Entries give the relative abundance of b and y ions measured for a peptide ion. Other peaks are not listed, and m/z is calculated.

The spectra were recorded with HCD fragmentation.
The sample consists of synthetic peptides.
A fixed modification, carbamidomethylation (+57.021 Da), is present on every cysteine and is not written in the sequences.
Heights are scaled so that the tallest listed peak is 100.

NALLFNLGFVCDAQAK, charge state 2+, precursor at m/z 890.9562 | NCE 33
mz: 147.113 | intensity: 3 | ann: y1
mz: 186.087 | intensity: 33 | ann: b2
mz: 218.150 | intensity: 8 | ann: y2
mz: 299.171 | intensity: 100 | ann: b3
mz: 346.208 | intensity: 8 | ann: y3
mz: 412.255 | intensity: 21 | ann: b4
mz: 417.246 | intensity: 19 | ann: y4
mz: 532.273 | intensity: 11 | ann: y5
mz: 559.324 | intensity: 4 | ann: b5
mz: 673.367 | intensity: 4 | ann: b6
mz: 692.303 | intensity: 31 | ann: y6
mz: 786.451 | intensity: 6 | ann: b7
mz: 791.372 | intensity: 21 | ann: y7
mz: 938.440 | intensity: 14 | ann: y8
mz: 995.461 | intensity: 67 | ann: y9
mz: 1108.546 | intensity: 20 | ann: y10
mz: 1222.589 | intensity: 29 | ann: y11
mz: 1369.657 | intensity: 32 | ann: y12
mz: 1482.741 | intensity: 15 | ann: y13
mz: 1595.825 | intensity: 2 | ann: y14

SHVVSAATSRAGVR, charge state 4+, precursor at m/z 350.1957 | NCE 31
mz: 175.119 | intensity: 32 | ann: y1
mz: 225.098 | intensity: 62 | ann: b2
mz: 323.193 | intensity: 12 | ann: y6^2+
mz: 324.167 | intensity: 22 | ann: b3
mz: 331.209 | intensity: 2 | ann: y3
mz: 373.717 | intensity: 32 | ann: y7^2+
mz: 377.198 | intensity: 2 | ann: b8^2+
mz: 402.246 | intensity: 9 | ann: y4
mz: 409.236 | intensity: 34 | ann: y8^2+
mz: 423.235 | intensity: 4 | ann: b4
mz: 444.754 | intensity: 22 | ann: y9^2+
mz: 488.270 | intensity: 91 | ann: y10^2+
mz: 510.267 | intensity: 2 | ann: b5
mz: 537.804 | intensity: 100 | ann: y11^2+
mz: 581.304 | intensity: 3 | ann: b6

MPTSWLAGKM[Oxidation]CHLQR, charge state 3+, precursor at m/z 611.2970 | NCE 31
mz: 175.119 | intensity: 28 | ann: y1
mz: 229.101 | intensity: 14 | ann: b2
mz: 303.178 | intensity: 15 | ann: y2
mz: 330.148 | intensity: 23 | ann: b3
mz: 416.262 | intensity: 11 | ann: y3
mz: 430.697 | intensity: 5 | ann: y6^2+
mz: 494.744 | intensity: 5 | ann: y7^2+
mz: 523.255 | intensity: 41 | ann: y8^2+
mz: 553.320 | intensity: 12 | ann: y4
mz: 558.774 | intensity: 58 | ann: y9^2+
mz: 615.316 | intensity: 72 | ann: y10^2+
mz: 708.355 | intensity: 57 | ann: y11^2+
mz: 713.351 | intensity: 16 | ann: y5
mz: 751.871 | intensity: 74 | ann: y12^2+
mz: 802.395 | intensity: 100 | ann: y13^2+
mz: 850.922 | intensity: 99 | ann: y14^2+
mz: 860.387 | intensity: 18 | ann: y6
mz: 988.482 | intensity: 5 | ann: y7
mz: 1045.503 | intensity: 24 | ann: y8
mz: 1116.540 | intensity: 19 | ann: y9